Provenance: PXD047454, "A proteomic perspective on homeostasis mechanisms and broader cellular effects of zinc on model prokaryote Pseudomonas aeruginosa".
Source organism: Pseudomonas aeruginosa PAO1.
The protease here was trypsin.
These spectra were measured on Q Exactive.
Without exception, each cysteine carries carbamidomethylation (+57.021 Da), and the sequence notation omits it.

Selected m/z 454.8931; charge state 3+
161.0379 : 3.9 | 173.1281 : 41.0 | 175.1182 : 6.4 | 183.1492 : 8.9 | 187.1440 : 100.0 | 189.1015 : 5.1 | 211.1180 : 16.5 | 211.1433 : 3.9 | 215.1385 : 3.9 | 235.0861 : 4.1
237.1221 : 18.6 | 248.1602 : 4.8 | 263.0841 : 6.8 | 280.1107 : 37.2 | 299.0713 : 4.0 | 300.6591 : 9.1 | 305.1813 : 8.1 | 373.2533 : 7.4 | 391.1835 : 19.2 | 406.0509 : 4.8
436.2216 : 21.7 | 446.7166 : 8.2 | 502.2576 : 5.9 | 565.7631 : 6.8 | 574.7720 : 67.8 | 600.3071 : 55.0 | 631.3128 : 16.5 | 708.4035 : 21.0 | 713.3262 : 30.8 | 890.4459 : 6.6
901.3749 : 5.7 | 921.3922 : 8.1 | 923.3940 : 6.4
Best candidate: TLARPGSEDMGTK
P(correct): 99%
Theoretical neutral mass: 1361.6609 Da
Error: -2.5 ppm
Intensity explained: 41%
Backbone bonds with an ion: 6 of 12
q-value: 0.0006
Protein's organism: Pseudomonas aeruginosa
Explained peaks:
m/z 187.1440: a2
m/z 215.1385: b2
m/z 248.1602: y2
m/z 305.1813: y3
m/z 436.2216: y4
m/z 565.7631: y11-H2O++
m/z 574.7720: y11++
m/z 631.3128: y12++
m/z 921.3922: y9